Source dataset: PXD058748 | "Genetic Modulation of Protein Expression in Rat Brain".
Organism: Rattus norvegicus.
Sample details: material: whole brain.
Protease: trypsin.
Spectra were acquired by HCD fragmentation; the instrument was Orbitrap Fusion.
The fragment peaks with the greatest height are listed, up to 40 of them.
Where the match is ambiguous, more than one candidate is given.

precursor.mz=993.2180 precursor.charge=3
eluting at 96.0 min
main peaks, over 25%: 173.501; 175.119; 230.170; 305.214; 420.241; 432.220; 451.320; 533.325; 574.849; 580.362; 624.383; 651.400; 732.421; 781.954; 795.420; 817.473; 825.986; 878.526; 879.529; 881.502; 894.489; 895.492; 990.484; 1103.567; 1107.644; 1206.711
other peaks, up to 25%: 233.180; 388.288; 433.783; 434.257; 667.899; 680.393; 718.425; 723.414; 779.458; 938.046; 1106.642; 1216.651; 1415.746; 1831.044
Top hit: [TMTpro]-EK[TMTpro]PGQVSEVAQLISQTLEQER, 99%
PTMs: a TMTpro tag on the N-terminus and a TMTpro tag on K2
Elemental formula: C116[13C]14H219N31[15N]4O43
Calculated mass: 2976.6377 Da
Precursor mass error: -1.9 ppm
Source protein: Neurabin-1 (Ppp1r9a, O35867)
Protein positions: 592-612
Taxon: Rattus norvegicus
Precursor neutral mass: 2976.632 Da
Residues whose order the peaks leave open: P3-Q5, S14-E18, Q19-E20
Fragment annotation: 732.421 b8^2 | 781.954 b9^2 | 990.484 y8 | 1103.567 y9 | 574.849 b5^2 | 881.502 b11^2 | 817.473 b10^2 | 305.214 whole tag | 624.383 b6^2 | 175.119 y1 | 432.220 y3 | 434.257 b1 | 723.414 b8-H2O^2 | 1415.746 y12 | 667.899 b7^2 | 1216.651 y10 | 433.783 b2^2 | 938.046 b12^2